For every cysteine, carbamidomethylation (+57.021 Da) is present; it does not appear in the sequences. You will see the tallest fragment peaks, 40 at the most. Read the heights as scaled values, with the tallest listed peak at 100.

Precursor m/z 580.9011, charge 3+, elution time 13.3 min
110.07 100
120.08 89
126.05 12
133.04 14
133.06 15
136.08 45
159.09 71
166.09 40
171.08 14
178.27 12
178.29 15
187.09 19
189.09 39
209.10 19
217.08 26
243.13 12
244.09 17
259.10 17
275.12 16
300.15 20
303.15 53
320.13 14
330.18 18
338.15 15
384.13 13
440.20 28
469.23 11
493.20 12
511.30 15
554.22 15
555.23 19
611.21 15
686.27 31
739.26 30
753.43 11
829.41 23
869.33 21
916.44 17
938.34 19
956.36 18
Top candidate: SEEAHAEDSVMDHHF (confidence 0.99)
Calculated mass: 1739.6846 Da; Precursor mass error: -1.8 ppm; Explained intensity: 57%; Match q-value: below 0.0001; Source protein: SERPINE1 mRNA-binding protein 1 (SERBP1, Q8NC51); Neutral mass: 1739.681 Da; Peptide ends: one end was not made by the enzyme
Peak identities:
110.07 100 imm H
120.08 89 imm F
126.05 12 ?
133.04 14 ?
133.06 15 ?
136.08 45 ?
159.09 71 ?
166.09 40 y1
171.08 14 ?
178.27 12 ?
178.29 15 ?
187.09 19 ?
189.09 39 a2
209.10 19 internal AH
217.08 26 b2
243.13 12 ?
244.09 17 ?
259.10 17 ?
275.12 16 internal HH
300.15 20 ?
303.15 53 y2
320.13 14 internal EAH-H2O
330.18 18 ?
338.15 15 internal EAH
384.13 13 internal MDH
440.20 28 y3
469.23 11 ?
493.20 12 ?
511.30 15 ?
554.22 15 b5
555.23 19 y4
611.21 15 ?
686.27 31 y5
739.26 30 ?
753.43 11 ?
829.41 23 ?
869.33 21 b8
916.44 17 ?
938.34 19 b9-H2O
956.36 18 b9

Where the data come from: The sample was obtained from Homo sapiens. Recorded for this sample: material: conditioned medium; strain: leader subpopulation. Proteins were proteolysed with trypsin. Measured on Thermo Orbitrap Fusion Lumos Tribrid (HCD).